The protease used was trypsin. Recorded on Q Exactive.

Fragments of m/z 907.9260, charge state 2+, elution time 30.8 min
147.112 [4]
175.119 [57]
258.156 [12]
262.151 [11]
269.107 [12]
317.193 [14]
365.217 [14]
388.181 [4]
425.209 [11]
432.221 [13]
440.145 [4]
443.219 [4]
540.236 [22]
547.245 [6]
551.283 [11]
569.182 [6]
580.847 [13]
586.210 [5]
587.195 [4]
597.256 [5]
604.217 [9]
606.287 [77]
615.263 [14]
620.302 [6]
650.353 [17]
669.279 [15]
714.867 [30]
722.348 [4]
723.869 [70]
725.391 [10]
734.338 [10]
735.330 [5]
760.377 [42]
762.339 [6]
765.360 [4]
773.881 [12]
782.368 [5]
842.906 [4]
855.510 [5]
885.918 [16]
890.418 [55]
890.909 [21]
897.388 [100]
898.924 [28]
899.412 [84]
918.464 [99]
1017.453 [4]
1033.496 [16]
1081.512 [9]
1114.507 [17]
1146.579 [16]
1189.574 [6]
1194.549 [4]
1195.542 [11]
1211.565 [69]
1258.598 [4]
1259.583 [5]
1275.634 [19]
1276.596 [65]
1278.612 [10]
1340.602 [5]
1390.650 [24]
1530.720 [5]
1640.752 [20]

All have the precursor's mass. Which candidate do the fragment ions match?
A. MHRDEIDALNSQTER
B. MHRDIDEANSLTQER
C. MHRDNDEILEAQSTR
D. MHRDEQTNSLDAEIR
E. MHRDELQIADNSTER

The peptide is MHRDEIDALNSQTER (A).

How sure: 0.99
Ion assignments: 175.119 [y1], 620.302 [y5], 734.338 [y6], 918.464 [y8], 1033.496 [y9], 1146.579 [y10], 1275.634 [y11], 1390.650 [y12], 773.881 [y13^2+], 269.107 [b2], 425.209 [b3], 540.236 [b4], 669.279 [b5], 782.368 [b6], 897.388 [b7], 1081.512 [b9], 1195.542 [b10], 1640.752 [b14], 388.181 [y3-NH3], 1258.598 [y11-NH3], 765.360 [y13-NH3^2+], 898.924 [precursor-H2O^2+], 899.412 [precursor-NH3^2+]
Looks chimeric with: GDTSNEPPENLNDDAAR/2 at m/z 907.89, with 317.193 [y3], 432.221 [y4], 547.245 [y5], 1211.565 [y11]